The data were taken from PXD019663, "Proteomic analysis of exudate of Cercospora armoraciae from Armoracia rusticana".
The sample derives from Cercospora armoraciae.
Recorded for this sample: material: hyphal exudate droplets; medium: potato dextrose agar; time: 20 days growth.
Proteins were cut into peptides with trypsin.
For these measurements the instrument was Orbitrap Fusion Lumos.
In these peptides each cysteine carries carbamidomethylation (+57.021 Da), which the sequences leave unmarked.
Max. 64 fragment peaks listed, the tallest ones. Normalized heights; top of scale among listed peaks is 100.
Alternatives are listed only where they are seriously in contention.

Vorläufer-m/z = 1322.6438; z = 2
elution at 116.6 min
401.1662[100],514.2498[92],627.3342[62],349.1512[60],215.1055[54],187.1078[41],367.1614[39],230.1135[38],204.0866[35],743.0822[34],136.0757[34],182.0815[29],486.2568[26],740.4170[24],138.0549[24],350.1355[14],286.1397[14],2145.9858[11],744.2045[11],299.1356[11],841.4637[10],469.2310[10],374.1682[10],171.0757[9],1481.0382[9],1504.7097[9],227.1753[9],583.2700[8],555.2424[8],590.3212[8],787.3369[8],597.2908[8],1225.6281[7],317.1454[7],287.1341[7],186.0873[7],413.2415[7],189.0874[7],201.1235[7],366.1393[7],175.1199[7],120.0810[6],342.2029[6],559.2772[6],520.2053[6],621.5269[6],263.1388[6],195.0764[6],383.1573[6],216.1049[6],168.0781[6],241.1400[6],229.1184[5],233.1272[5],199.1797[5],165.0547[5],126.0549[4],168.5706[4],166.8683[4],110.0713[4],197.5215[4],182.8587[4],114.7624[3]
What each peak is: H immonium = 110.0713 | Y immonium = 136.0757 | TS-H2O internal = 171.0757 | y1+ = 182.0815 | QG internal = 186.0873 | a2+ = 187.1078 | TS internal = 189.0874 | II-CO internal = 199.1797 | SI internal = 201.1235 | b2+ = 215.1055 | II internal = 227.1753 | DI internal = 229.1184 | TQ internal = 230.1135 | YV internal = 263.1388 | b3+ = 286.1397 | TQG internal = 287.1341 | STQ-H2O internal = 299.1356 | STQ internal = 317.1454 | DII internal = 342.2029 | y3-H2O+ = 349.1512 | y3-NH3+ = 350.1355 | y3+ = 367.1614 | STQG internal = 374.1682 | b4-H2O+ = 383.1573 | b4+ = 401.1662 | ADII internal = 413.2415 | a5+ = 486.2568 | b5+ = 514.2498 | y5+ = 555.2424 | b6+ = 627.3342 | b7+ = 740.4170 | b8+ = 841.4637
Match: DVADIILTSIAQYTHGEYVSTQGY
Confidence: 90%
Modified residues: none
Calculated monoisotopic mass: 2643.2704 Da
Bonds covered: 10 of 23
Protein: Ecp2 effector protein-like domain-containing protein (CKM354_001213000, A0A9P3CZG7)
Specificity: one end was not made by the enzyme
Order taken from the database: D1-V2, S9-V19, S20-T21, Q22-G23